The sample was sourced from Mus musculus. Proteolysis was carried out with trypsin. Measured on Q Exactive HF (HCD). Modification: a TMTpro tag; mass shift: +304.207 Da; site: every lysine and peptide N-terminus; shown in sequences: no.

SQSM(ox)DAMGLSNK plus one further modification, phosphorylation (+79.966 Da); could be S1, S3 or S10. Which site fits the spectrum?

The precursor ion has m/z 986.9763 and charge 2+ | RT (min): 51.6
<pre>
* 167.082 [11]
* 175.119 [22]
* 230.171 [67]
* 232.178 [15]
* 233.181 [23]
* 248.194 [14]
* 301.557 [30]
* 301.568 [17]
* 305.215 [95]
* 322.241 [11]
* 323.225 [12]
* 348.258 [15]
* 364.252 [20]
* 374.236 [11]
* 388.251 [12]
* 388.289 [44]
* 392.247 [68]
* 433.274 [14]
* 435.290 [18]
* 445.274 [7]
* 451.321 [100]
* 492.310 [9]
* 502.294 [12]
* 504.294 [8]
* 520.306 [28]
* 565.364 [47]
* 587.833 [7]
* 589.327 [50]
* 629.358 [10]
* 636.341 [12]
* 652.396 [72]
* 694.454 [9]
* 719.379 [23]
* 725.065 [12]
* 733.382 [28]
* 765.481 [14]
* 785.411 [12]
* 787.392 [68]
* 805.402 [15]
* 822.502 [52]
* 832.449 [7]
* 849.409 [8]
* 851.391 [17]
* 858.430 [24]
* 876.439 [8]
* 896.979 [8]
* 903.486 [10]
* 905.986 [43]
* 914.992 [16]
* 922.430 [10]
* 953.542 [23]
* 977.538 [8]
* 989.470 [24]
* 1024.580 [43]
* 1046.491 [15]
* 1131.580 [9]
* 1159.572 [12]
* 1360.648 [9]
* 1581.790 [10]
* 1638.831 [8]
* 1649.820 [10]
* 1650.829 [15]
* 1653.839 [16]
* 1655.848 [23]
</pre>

Site assignment: S3 (SQS(ph)M(ox)DAMGLSNK). Compatible with b1 at 392.247 and b2 at 520.306: S3. Not compatible: S1. On the basis of y3 at 652.396, y5 at 822.502 and y7 at 1024.580, the site that fits is S3, not S10.

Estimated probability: 99%
Fragment ions: 451.32 y1; 305.22 tag ion; 652.40 y3; 392.25 b1; 822.50 y5; 589.33 b3-H3PO4; 565.36 y2; 1024.58 y7; 520.31 b2; 953.54 y6; 364.25 a1; 851.39 b5-H3PO4; 765.48 y4; 502.29 b2-H2O; 922.43 b6-H3PO4; 492.31 a2